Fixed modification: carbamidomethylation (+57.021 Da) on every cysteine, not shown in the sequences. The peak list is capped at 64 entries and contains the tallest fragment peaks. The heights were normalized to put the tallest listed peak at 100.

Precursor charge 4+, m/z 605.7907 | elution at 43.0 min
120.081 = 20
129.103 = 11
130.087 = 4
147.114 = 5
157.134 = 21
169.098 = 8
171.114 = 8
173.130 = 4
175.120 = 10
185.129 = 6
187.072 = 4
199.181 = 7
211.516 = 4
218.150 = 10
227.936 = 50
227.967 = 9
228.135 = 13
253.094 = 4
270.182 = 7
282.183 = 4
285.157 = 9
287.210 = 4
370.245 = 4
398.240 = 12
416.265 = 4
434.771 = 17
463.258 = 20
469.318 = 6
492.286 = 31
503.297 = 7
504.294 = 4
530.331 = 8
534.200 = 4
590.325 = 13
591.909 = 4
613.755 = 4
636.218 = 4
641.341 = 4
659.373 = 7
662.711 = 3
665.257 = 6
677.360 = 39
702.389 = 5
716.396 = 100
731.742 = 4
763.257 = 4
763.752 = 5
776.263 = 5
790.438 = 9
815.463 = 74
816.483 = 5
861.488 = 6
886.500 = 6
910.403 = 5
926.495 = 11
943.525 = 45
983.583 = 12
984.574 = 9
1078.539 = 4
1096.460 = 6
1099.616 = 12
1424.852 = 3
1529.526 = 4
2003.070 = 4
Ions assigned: {"175.12": "y(1)", "416.27": "y(3)", "503.30": "y(4)", "590.33": "y(5)", "677.36": "y(6)", "790.44": "y(7)", "861.49": "y(8)", "1078.54": "y(10)", "910.40": "b(8)", "1096.46": "b(10)", "613.76": "b(11)-NH3^2", "120.08": "imm F"}
Top candidate: FLHDPDANEGFVGCALSSSIQR
Reliability: 90%
Modified residues: only the fixed ones; Theoretical neutral mass: 2419.1227 Da; Error: +4.6 ppm; Backbone bonds with an ion: 10 of 21; Observed mass: 2419.134 Da; Order not shown by the fragments: F1-N8, E9-G10, F11-V12, G13-C14, I20-Q21

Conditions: The study's record names Mus musculus and Heterocephalus glaber. Conditions of this sample: extract: in-gel tryptic digest. Proteins were cut into peptides with trypsin. Data were collected with HCD fragmentation on Orbitrap Exploris 480.